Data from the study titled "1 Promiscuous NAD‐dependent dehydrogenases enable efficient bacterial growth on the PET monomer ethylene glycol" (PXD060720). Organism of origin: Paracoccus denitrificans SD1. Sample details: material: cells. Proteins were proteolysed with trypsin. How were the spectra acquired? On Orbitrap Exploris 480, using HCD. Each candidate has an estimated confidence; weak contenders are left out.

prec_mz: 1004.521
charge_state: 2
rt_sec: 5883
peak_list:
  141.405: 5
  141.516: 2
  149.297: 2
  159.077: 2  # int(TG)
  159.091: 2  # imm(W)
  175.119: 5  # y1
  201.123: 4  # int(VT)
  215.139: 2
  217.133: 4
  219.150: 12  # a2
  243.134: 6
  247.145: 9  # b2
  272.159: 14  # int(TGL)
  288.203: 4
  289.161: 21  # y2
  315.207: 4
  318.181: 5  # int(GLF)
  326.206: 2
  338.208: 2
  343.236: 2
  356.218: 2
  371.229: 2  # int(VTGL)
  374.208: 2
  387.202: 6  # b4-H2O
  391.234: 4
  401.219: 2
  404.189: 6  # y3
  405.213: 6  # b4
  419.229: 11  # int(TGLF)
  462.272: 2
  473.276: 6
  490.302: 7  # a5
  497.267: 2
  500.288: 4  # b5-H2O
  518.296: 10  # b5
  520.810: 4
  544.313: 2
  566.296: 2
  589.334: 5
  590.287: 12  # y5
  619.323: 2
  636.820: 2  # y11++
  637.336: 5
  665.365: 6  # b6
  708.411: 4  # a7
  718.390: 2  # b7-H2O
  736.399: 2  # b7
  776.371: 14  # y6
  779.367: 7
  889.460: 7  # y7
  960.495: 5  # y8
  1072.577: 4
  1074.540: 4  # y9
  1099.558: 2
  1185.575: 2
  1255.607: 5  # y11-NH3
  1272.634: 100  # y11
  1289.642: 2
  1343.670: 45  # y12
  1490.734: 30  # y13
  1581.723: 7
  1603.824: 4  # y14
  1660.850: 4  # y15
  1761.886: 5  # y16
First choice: FVTGLFAPTNAIWSVDNR [99%]
Formula: C93H138N24O26
Explained intensity: 79%
Bond coverage: 14 of 17
Source protein: L-glutamine synthetase (Pden_4547, A1BAR6)
Residues: 315-332
Order taken from the database: F1-V2, P8-T9, S14-V15